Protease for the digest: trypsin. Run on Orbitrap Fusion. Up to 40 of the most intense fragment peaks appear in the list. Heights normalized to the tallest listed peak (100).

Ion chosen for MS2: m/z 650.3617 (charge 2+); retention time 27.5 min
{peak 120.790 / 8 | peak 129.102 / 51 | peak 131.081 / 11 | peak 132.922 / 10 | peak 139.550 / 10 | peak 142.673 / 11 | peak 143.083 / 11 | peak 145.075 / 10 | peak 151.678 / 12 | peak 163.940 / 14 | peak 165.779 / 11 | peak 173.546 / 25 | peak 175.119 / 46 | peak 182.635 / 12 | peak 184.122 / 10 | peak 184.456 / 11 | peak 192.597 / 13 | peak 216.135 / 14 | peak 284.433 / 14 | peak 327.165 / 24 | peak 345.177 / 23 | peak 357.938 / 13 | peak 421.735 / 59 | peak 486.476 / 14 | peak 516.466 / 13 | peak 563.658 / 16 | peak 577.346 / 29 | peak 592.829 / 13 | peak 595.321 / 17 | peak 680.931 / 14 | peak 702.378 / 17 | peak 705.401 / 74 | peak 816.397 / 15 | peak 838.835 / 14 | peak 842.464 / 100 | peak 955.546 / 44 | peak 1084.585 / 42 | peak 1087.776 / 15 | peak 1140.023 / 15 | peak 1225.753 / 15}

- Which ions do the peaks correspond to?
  {"internal-AA": 143.08, "y1": 175.12, "b2": 216.14, "b3-H2O": 327.17, "b3": 345.18, "y7++": 421.74, "y5": 577.35, "b5": 595.32, "y6": 705.40, "y7": 842.46, "y8": 955.55, "y9": 1084.59}

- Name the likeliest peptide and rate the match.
  SKELHQFLAAR
Match probability: 0.99
Not ruled out: none found

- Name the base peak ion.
  The ion at m/z 842.464 is y7, corresponding to the last 7 residues (HQFLAAR), charge 1+.